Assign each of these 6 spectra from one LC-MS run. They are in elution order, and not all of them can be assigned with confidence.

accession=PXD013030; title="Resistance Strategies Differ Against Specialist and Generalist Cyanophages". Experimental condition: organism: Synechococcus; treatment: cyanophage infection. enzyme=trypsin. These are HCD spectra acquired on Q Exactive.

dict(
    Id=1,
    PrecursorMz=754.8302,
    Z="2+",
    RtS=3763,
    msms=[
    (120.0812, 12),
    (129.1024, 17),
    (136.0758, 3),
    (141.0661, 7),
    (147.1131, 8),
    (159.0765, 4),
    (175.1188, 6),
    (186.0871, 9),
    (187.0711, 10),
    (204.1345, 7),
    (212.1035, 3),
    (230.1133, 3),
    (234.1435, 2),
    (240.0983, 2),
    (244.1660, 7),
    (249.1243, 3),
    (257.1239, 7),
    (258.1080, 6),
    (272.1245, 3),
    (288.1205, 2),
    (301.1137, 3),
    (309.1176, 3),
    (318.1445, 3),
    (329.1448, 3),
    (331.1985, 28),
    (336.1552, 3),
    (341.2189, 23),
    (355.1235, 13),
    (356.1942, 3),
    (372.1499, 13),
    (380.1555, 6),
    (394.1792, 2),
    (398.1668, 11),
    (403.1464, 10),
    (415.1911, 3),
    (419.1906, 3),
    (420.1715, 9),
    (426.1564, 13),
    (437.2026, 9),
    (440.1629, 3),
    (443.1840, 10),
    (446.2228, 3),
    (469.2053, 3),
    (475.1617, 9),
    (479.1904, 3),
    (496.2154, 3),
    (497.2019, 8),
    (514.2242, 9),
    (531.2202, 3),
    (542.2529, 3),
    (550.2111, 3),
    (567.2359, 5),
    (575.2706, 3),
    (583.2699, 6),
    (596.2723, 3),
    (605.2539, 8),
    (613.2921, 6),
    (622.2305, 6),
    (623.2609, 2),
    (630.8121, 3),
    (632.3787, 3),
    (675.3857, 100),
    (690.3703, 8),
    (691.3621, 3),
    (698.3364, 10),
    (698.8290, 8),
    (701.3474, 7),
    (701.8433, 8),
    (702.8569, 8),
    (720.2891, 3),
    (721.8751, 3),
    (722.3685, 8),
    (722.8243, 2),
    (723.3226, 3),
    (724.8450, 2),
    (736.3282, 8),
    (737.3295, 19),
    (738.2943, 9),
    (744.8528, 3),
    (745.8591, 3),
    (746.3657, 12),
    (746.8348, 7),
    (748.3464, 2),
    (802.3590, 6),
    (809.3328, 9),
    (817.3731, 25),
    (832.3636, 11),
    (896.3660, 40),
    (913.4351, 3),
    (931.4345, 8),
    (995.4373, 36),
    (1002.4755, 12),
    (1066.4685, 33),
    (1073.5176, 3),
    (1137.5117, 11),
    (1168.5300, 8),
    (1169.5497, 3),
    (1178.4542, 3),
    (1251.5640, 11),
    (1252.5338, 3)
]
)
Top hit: AN[+0.9840]ANAAVSSM[+15.9949]EDPSK
Match confidence: 90%
Next best: ANAN[+0.9840]AAVSSM[+15.9949]EDPSK (5%)
Calculated monoisotopic mass: 1507.6461 Da | Error: -0.1 ppm | Explained intensity: 42% | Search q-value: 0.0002
What each peak is under the best match: y1-H2O 129.1024, y1 147.1131, a2 159.0765, b2 187.0711, a3 230.1133, y2 234.1435, b3-H2O 240.0983, internal ANA 257.1239, b3 258.1080, internal N[+0.9840]AN 301.1137, y3 331.1985, b4-NH3 355.1235, internal NAAV 356.1942, b4 372.1499, a5 415.1911, b5-NH3 426.1564, b5 443.1840, y4 446.2228, b6-H2O 496.2154, b6-NH3 497.2019, b6 514.2242, y5 575.2706, b7-NH3 596.2723, b7 613.2921, y7 809.3328, y8-CH4SO 832.3636, y8 896.3660, y9-CH4SO 931.4345, y9 995.4373, y10-CH4SO 1002.4755, y10 1066.4685, y11 1137.5117, b12 1178.4542, y12 1251.5640

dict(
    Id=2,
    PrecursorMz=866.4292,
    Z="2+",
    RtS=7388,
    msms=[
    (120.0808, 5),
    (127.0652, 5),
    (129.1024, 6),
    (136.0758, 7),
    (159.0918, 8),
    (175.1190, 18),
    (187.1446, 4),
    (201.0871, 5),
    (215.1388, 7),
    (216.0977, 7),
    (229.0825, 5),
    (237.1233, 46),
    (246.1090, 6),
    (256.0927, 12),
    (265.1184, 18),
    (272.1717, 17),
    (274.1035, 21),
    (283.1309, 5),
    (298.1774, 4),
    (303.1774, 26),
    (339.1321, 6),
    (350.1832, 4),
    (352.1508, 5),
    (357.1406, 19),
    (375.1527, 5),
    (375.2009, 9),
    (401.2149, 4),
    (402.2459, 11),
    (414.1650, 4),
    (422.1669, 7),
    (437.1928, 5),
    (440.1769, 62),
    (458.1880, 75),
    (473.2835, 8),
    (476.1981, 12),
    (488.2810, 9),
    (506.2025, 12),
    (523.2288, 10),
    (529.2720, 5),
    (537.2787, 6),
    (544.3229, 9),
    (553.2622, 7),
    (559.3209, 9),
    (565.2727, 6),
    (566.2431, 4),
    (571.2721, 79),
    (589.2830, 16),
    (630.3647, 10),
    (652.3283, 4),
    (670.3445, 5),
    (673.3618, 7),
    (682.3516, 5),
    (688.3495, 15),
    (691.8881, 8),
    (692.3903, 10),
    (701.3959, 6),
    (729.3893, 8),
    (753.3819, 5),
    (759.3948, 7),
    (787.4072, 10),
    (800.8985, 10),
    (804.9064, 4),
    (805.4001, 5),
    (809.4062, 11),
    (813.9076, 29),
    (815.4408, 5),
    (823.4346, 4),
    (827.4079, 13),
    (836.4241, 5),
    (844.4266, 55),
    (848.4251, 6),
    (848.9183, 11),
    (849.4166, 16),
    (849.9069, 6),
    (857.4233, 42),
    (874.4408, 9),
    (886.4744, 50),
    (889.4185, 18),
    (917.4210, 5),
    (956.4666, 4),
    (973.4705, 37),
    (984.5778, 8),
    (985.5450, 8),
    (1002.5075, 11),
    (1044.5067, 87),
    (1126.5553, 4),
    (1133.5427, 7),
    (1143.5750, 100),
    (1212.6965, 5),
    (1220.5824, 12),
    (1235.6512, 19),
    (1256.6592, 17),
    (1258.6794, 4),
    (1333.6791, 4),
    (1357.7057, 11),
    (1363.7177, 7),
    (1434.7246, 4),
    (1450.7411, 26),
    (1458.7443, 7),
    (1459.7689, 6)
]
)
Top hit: [+57.0215]-DTTTIVAEGNEAAVGAR
Match confidence: 50%
Next best: D[+57.0215]TTTIVAEGNEAAVGAR (20%)
What each peak is under the best match: y1 175.1190, internal TI-CO 187.1446, internal AE 201.0871, internal TI 215.1388, a2 246.1090, b2-H2O 256.0927, b2 274.1035, y3 303.1774, b3-H2O 357.1406, b3 375.1527, y4 402.2459, b4-H2O 458.1880, y5 473.2835, b4 476.1981, y6 544.3229, b5-H2O 571.2721, b5 589.2830, b6-H2O 670.3445, y7 673.3618, b6 688.3495, b7 759.3948, y8 787.4072, y9-NH3 827.4079, y9 844.4266, prec-H2O(2+) 857.4233, y10 973.4705, y11 1044.5067, y12-NH3 1126.5553, y12 1143.5750, y13 1256.6592, y14 1357.7057, y15 1458.7443

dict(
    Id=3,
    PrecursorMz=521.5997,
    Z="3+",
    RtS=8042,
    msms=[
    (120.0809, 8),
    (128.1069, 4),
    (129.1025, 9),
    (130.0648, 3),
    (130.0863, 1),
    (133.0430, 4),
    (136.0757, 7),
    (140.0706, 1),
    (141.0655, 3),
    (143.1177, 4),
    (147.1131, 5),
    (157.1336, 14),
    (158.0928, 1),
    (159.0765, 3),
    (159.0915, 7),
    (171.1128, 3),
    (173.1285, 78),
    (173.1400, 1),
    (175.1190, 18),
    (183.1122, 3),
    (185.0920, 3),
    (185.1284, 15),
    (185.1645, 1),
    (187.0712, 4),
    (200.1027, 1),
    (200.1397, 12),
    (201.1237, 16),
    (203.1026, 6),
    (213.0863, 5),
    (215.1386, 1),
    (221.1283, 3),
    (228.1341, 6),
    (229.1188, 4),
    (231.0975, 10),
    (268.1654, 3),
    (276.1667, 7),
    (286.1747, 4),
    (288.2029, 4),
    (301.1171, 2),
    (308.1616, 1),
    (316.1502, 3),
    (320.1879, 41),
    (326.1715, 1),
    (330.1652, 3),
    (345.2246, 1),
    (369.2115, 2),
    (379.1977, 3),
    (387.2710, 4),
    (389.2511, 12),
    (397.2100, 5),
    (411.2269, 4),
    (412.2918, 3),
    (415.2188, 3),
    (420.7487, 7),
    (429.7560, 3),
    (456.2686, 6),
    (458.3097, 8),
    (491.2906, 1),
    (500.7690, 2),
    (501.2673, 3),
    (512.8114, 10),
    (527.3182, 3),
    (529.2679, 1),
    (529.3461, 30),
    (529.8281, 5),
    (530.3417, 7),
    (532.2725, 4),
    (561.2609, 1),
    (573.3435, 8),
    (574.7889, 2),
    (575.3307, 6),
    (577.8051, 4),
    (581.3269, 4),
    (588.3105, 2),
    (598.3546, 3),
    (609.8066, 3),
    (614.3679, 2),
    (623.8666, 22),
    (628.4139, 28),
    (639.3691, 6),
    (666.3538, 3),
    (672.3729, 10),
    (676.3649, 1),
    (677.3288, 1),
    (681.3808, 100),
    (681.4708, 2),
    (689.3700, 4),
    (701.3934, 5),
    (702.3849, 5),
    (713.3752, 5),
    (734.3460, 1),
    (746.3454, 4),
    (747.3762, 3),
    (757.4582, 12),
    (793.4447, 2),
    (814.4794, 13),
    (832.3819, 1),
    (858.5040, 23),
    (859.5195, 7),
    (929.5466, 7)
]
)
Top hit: KAVIDADC[+57.0215]NWLTR via the M+1 peak
Match confidence: 90%
Calculated monoisotopic mass: 1560.7719 Da | Explained intensity: 12% | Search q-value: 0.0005
What each peak is: imm(C(cam)) 133.0430, y1-NH3 158.0928, imm(W) 159.0915, y1 175.1190, b2-NH3 183.1122, b2 200.1397, y2 276.1667, y3 389.2511, b4 412.2918, b5 527.3182, y4 575.3307, b6-NH3 581.3269, b6 598.3546, y5 689.3700, y6-NH3 832.3819

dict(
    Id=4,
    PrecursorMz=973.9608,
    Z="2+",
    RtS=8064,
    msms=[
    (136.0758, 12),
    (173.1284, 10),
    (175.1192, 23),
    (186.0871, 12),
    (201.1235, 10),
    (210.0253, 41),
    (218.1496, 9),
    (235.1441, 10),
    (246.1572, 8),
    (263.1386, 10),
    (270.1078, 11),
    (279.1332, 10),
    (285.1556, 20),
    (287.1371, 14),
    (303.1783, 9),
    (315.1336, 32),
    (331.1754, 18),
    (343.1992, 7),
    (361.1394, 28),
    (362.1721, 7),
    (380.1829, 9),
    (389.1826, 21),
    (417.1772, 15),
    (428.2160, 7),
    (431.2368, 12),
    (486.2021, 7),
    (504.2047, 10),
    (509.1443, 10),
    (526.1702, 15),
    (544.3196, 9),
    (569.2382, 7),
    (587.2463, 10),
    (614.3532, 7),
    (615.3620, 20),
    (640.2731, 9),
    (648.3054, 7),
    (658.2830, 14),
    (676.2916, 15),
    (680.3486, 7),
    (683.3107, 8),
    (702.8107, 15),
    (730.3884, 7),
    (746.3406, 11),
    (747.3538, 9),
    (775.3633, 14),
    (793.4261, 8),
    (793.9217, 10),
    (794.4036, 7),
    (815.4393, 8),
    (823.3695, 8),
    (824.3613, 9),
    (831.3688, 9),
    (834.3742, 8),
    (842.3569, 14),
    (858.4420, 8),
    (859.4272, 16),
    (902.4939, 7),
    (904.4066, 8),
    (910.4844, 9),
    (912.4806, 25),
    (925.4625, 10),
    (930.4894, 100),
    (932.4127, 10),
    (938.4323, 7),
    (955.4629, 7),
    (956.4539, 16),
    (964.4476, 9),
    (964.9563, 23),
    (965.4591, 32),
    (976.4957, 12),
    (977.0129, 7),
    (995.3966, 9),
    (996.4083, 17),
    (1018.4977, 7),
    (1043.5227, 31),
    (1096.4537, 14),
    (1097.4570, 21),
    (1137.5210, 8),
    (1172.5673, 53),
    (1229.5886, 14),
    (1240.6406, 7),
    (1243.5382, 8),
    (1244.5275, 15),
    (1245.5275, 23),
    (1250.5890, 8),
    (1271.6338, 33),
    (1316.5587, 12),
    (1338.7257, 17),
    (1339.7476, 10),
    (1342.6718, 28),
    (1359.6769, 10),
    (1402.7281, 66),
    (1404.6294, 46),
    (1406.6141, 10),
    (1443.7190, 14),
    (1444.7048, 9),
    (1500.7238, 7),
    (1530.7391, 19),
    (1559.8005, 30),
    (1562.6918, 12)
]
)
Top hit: PDGFSTAVEANQDALQQR
Match confidence: 99%
Calculated monoisotopic mass: 1945.9130 Da | Error: -3.0 ppm | Explained intensity: 30% | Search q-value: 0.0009
What each peak is: y1 175.1192, b3 270.1078, y2 303.1783, a4 389.1826, b4 417.1772, internal QDAL 428.2160, y3 431.2368, b5-H2O 486.2021, b5 504.2047, y4 544.3196, b6-H2O 587.2463, y5 615.3620, b7-H2O 658.2830, b7 676.2916, y6 730.3884, b8 775.3633, y7 858.4420, b9 904.4066, y8-NH3 955.4629, prec-H2O(2+) 964.9563, prec-NH3(2+) 965.4591, y9 1043.5227, y10 1172.5673, y11 1271.6338, y12 1342.6718, y13 1443.7190, y14 1530.7391

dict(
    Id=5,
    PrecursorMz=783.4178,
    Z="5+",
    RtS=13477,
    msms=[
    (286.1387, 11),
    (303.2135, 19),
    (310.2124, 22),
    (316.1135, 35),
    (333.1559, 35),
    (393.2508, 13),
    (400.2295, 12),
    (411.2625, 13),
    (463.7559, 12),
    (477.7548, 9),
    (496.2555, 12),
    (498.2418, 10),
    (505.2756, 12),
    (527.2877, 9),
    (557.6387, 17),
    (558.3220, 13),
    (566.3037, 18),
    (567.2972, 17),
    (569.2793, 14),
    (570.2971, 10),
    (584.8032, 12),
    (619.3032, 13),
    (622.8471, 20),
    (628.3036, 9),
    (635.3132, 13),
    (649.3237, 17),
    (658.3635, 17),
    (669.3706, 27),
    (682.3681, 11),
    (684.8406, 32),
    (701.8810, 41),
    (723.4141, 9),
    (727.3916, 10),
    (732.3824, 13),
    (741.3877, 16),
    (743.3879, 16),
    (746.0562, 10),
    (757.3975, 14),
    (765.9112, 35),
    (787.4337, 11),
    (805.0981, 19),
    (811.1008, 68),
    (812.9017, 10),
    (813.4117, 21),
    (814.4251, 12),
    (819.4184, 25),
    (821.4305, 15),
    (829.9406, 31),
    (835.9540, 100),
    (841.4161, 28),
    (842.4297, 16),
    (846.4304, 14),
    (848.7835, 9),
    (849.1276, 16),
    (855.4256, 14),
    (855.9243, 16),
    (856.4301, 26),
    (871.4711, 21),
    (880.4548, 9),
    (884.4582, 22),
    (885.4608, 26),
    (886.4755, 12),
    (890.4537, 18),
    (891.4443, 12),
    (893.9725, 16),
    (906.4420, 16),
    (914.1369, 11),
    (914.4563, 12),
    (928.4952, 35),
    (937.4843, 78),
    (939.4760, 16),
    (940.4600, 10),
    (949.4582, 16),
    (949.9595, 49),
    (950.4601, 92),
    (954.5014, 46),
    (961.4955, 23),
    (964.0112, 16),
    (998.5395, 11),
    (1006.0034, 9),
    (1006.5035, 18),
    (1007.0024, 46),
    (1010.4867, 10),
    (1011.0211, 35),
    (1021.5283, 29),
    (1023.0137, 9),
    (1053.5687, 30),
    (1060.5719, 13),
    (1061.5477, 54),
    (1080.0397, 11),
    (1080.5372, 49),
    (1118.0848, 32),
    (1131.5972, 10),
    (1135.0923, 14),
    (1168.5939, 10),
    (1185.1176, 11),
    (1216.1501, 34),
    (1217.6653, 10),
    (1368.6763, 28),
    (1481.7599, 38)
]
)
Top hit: LRDQGVN[+0.9840]GLVDEALPVLTFSQQQSALAVAAHLAHADR via the M+1 peak
Match confidence: 90%
Calculated monoisotopic mass: 3911.0290 Da | Explained intensity: 50%
What each peak is: internal N[+0.9840]GL 286.1387, internal LPV 310.2124, internal DEA 316.1135, internal PVLT 411.2625, b9(2+) 477.7548, b4-NH3 496.2555, y4 498.2418, b10(2+) 527.2877, y11(2+) 566.3037, y5 569.2793, b5 570.2971, b11(2+) 584.8032, y12(2+) 622.8471, b12(2+) 649.3237, y13(2+) 658.3635, b6 669.3706, y6 682.3681, b13(2+) 684.8406, y14(2+) 701.8810, b14-H2O(2+) 732.3824, b14(2+) 741.3877, y15-NH3(2+) 757.3975, y15(2+) 765.9112, y23(3+) 811.1008, y7 819.4184, y16-NH3(2+) 821.4305, y16(2+) 829.9406, b8 841.4161, y17-NH3(2+) 885.4608, y8 890.4537, y17(2+) 893.9725, y18(2+) 937.4843, b9 954.5014, y9 961.4955, y19(2+) 1011.0211, b10 1053.5687, y10 1060.5719, y20(2+) 1061.5477, y21(2+) 1118.0848, y11 1131.5972, b11 1168.5939, y23(2+) 1216.1501, b13 1368.6763, b14 1481.7599

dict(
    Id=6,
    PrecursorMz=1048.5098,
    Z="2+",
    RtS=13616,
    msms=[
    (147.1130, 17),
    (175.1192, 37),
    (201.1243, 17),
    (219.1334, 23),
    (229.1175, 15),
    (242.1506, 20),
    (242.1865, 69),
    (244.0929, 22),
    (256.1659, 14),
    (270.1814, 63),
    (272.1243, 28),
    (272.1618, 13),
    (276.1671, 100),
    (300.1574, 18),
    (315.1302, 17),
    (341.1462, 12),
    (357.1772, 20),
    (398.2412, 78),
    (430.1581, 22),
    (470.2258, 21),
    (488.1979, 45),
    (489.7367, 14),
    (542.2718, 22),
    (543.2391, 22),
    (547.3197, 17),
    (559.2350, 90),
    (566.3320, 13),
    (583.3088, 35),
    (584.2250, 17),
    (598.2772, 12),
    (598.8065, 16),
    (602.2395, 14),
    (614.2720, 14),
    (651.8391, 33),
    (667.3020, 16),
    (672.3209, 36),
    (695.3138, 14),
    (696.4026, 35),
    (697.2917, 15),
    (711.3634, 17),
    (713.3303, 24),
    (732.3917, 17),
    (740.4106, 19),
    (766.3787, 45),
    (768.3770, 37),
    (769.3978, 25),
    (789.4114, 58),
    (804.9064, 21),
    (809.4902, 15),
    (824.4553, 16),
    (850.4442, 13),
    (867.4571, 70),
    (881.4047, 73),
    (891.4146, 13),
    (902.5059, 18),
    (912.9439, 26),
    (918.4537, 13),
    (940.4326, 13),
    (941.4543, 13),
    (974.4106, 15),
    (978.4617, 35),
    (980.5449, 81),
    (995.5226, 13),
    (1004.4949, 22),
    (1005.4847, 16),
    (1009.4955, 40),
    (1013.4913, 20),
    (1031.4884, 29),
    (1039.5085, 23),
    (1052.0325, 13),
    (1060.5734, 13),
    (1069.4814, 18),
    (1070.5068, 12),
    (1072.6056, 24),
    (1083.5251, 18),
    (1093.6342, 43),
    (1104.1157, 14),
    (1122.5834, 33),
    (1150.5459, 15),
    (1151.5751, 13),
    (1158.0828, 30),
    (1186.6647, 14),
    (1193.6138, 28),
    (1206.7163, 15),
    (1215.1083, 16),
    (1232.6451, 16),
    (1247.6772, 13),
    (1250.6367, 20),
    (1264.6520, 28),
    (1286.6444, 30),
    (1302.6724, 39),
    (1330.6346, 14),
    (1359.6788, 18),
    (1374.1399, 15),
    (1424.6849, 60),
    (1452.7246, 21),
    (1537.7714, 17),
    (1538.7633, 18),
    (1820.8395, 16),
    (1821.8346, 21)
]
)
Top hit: [+57.0215]-VDTDAIC[+57.0215]AAIKDVFEDTR
Match confidence: 35%
What each peak is: y1 175.1192, internal AAI 256.1659, b2 272.1243, y2 276.1671, internal DAI 300.1574, b4 488.1979, b5 559.2350, y5 667.3020, b6 672.3209, y6 766.3787, y13(2+) 769.3978, y14(2+) 804.9064, y7 881.4047, y16(2+) 912.9439, y8 1009.4955, prec-H2O(2+) 1039.5085, y9 1122.5834, y10 1193.6138, y11 1264.6520, b12 1330.6346, y12 1424.6849, y13 1537.7714, y13 13C 1538.7633, b16 1820.8395, b16 13C 1821.8346